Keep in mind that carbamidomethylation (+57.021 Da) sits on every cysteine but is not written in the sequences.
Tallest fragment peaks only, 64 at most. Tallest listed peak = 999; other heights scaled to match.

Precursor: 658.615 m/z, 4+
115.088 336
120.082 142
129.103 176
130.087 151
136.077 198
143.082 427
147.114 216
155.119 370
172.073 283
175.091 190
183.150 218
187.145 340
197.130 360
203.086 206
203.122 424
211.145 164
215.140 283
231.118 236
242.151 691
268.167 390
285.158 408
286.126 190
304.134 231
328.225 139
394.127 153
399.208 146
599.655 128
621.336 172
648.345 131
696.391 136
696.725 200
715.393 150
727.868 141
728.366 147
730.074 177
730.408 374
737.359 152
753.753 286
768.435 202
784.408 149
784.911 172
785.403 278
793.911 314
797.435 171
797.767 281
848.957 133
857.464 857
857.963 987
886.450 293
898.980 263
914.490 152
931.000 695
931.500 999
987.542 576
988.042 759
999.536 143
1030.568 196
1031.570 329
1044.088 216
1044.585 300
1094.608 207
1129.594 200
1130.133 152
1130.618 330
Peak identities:
y1 +K	147.11
y5	648.35
y6 +H	785.40
y7 +T	886.45
y8 +I	999.54
y14^2	857.46
y15^2 +F	931.00
y16^2 +L	987.54
y17^2 +L	1044.09
y17^3	696.39
y18^2 +T	1094.61
y18^3	730.07
y19^2 +A	1130.13
y19^3	753.75
y20^3 +M	797.44
b2 +AA	143.08
b3 +V	242.15
y1-H2O	129.10
y1-NH3	130.09
y14-NH3^2	848.96
a2	115.09
MAT-H2O internal	286.13
MAT internal	304.13
TLL internal	328.23
PGREFK internal	715.39
immonium F	120.08
y17^3 isotope	696.73
y18^3 isotope	730.41
y20^3 isotope	797.77
y14^2 isotope	857.96
y15^2 isotope	931.50
y16^2 isotope	988.04
y17^2 isotope	1044.59
Likeliest peptide: AAVMATLLFPGREFKITHQEMIK
Assignment confidence: 99%
Explained intensity: 60%
Bonds covered: 13 of 22
Protein: Methylthioribulose-1-phosphate dehydratase (APIP, Q96GX9)
Location: 120-142
Organism: Homo sapiens
Residues whose order the peaks leave open: P10-K15, Q19-I22

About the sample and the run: Organism of origin: Homo sapiens. The peptides come from proteins digested with trypsin. Fragmentation = HCD.